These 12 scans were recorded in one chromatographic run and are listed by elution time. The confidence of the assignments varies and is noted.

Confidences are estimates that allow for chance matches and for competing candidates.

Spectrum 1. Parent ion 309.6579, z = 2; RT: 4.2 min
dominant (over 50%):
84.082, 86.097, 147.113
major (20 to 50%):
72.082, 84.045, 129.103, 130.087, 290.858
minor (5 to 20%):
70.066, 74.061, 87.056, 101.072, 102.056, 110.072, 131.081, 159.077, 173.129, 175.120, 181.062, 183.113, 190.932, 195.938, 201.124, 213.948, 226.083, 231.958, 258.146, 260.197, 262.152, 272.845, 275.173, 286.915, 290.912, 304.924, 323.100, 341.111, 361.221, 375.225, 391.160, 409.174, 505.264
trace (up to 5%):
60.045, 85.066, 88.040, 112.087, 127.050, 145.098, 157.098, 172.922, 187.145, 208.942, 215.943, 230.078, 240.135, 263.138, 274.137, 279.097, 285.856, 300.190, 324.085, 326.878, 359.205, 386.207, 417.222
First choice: not identified
Neutral mass: 617.301 Da

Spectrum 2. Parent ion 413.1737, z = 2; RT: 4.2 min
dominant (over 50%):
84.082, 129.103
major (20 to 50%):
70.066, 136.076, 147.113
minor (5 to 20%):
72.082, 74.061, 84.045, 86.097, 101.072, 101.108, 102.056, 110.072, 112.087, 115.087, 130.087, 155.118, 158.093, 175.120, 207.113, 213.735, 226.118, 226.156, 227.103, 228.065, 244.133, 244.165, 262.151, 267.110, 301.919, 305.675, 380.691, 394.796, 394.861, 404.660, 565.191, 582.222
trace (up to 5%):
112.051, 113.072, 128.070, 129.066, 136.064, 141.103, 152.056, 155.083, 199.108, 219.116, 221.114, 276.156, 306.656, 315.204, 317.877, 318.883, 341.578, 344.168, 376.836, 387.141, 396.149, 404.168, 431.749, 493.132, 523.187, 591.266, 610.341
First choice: no peptide assigned
Neutral mass: 824.333 Da

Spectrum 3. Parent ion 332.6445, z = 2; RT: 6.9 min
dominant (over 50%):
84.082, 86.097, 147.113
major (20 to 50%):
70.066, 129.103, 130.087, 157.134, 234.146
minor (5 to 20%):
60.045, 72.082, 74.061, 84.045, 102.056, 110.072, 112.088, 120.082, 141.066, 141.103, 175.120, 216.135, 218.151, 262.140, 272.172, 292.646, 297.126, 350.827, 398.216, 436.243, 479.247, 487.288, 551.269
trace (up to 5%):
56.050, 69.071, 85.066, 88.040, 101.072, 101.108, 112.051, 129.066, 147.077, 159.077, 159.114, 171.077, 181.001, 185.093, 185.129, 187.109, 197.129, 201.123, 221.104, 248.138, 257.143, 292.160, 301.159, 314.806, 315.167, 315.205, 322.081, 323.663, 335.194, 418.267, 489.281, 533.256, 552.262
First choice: unassigned
Neutral mass: 663.274 Da

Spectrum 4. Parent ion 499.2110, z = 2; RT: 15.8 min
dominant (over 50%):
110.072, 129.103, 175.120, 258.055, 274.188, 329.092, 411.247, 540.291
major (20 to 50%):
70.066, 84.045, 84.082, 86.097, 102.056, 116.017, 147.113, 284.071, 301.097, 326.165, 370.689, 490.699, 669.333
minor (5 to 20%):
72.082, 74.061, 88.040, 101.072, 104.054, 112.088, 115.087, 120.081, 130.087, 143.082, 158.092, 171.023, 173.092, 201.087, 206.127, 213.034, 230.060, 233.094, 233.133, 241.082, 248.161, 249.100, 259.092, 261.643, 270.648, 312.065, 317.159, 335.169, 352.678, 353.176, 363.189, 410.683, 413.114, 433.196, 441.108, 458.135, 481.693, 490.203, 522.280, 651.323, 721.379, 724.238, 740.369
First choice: unknown
Neutral mass: 996.407 Da

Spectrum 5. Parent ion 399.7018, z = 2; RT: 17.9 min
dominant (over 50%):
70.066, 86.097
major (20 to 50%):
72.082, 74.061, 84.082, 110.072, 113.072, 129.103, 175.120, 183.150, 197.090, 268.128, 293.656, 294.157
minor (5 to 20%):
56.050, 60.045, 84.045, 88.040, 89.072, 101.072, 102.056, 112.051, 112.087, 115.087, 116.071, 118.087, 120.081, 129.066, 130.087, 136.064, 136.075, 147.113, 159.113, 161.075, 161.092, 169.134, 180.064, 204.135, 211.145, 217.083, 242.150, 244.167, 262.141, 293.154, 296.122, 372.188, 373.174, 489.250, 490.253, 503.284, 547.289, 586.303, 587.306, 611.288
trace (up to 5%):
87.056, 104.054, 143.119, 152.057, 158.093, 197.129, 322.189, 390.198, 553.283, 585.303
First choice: unidentified
Neutral mass: 797.389 Da

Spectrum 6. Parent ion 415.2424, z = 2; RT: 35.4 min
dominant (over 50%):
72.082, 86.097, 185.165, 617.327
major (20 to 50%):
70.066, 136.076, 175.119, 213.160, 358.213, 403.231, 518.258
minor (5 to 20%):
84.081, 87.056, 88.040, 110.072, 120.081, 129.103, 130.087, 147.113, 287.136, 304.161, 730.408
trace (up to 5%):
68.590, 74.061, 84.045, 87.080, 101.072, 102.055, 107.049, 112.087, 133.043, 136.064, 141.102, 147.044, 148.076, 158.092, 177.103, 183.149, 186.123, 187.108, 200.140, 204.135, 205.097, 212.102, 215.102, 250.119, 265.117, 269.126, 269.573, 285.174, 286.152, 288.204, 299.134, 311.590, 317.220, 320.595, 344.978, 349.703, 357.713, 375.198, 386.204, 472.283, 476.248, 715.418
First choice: VLVDVER (strong)
From protein: U1 small nuclear ribonucleoprotein 70 kDa (SNRNP70, P08621) | Neutral mass: 828.470 Da | Stretches of unproven order: none
Assigned peaks: {"72.082": "imm(V)", "84.045": "imm(E-H2O)", "86.097": "imm(L/I)", "88.040": "imm(D)", "102.055": "imm(E)", "112.087": "imm(R-NH3)", "158.092": "y1-NH3", "175.119": "y1", "185.165": "a2", "187.108": "internal VD-CO", "213.160": "b2", "215.102": "internal VD", "286.152": "y2-H2O", "287.136": "y2-NH3", "304.161": "y2", "386.204": "y3-NH3", "403.231": "y3", "518.258": "y4", "617.327": "y5", "730.408": "y6"}

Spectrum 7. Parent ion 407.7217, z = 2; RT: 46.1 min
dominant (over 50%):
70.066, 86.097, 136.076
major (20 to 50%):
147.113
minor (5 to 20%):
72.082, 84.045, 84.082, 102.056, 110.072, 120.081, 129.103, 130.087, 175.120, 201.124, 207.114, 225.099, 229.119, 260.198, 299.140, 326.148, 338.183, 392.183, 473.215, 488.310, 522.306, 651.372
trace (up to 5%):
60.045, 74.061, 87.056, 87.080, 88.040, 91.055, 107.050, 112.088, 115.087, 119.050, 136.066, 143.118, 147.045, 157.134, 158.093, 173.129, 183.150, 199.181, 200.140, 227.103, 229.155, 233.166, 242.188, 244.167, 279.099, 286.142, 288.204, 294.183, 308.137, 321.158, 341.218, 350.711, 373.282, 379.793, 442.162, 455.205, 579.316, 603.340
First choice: not identified
Neutral mass: 813.429 Da

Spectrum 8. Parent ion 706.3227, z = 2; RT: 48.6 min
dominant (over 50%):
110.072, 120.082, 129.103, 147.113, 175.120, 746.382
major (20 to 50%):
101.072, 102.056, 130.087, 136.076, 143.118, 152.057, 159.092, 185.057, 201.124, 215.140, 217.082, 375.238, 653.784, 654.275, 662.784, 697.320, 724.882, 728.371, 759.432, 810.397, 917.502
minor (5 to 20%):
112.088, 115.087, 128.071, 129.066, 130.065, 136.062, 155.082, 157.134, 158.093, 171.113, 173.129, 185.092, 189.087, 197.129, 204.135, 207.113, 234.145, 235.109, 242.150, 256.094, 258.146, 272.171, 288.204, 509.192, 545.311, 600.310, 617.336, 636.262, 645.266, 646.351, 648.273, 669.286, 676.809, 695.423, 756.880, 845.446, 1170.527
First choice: unassigned
Neutral mass: 1410.631 Da

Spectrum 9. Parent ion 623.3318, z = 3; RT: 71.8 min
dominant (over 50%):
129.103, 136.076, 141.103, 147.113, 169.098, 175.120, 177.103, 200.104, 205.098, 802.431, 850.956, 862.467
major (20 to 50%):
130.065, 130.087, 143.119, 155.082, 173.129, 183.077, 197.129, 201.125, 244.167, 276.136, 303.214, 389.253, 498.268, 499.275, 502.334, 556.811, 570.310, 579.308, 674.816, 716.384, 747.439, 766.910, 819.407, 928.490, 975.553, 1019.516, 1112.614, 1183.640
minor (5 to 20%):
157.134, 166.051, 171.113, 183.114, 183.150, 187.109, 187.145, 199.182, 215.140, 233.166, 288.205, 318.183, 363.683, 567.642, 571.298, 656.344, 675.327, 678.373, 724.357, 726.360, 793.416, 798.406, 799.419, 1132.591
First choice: unknown
Neutral mass: 1866.974 Da

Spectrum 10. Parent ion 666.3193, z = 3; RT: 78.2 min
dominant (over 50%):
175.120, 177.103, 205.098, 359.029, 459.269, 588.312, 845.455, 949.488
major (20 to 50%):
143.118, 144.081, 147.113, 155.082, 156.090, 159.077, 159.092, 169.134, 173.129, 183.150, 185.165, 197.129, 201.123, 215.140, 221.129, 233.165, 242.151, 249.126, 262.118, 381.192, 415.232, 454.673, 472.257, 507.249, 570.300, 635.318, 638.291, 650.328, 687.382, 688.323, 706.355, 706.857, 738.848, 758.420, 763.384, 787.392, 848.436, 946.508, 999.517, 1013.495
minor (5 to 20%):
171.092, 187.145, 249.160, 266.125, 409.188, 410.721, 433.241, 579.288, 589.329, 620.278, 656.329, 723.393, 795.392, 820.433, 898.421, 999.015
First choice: unknown
Neutral mass: 1995.936 Da
Several fragments fit a peptide of similar m/z: GFGFITFTNPEHASVAM(+15.99)R [z=3] - y1 175.120, b2 205.098, b3 262.118, b4 409.188, y5 579.288, y6 650.328, y7 787.392

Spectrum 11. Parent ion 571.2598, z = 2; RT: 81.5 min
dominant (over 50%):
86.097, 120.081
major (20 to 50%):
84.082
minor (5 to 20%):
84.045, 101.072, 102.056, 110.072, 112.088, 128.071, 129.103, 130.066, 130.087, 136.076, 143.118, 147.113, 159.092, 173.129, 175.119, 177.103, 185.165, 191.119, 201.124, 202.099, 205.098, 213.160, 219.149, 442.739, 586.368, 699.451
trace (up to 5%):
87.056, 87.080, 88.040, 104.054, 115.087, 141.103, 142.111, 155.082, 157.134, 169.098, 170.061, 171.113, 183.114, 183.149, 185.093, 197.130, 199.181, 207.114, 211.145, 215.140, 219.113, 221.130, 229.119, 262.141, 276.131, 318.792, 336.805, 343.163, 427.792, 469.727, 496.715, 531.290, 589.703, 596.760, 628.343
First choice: not identified
Neutral mass: 1140.505 Da

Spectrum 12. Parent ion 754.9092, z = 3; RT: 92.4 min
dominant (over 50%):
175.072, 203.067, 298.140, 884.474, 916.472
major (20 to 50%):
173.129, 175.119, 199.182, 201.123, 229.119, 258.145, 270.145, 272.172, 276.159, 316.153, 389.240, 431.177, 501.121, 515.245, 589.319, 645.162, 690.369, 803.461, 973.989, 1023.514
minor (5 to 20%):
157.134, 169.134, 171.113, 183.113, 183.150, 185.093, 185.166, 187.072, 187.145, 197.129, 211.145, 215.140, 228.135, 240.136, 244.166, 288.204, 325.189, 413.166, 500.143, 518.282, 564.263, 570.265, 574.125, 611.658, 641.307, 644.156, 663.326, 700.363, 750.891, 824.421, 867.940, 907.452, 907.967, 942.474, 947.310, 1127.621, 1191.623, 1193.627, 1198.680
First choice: not identified
Neutral mass: 2261.706 Da
Several fragments fit a peptide of similar m/z: DSLDPSFTHAM(+15.99)QLLTAEIEK [z=3] - b2 203.067, b3 316.153, y3 389.240, b4 431.177, y4 518.282, y5 589.319, y6 690.369, y10 1191.623

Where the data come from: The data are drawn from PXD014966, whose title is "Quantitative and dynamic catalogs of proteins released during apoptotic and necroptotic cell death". Material from Homo sapiens was analysed. The study maps proteins released by human myeloid cells undergoing TNF-induced apoptosis or necroptosis using label-free proteomics in time-course experiments. These runs are total proteomes of cells treated with vehicle, a caspase inhibitor, or TNF plus a SMAC mimetic for 1 to 7 hours. Recorded for this sample: treatment: vehicle (DMSO); time: 7 h; method: label-free. The protease used was trypsin. Fragmentation mode: HCD.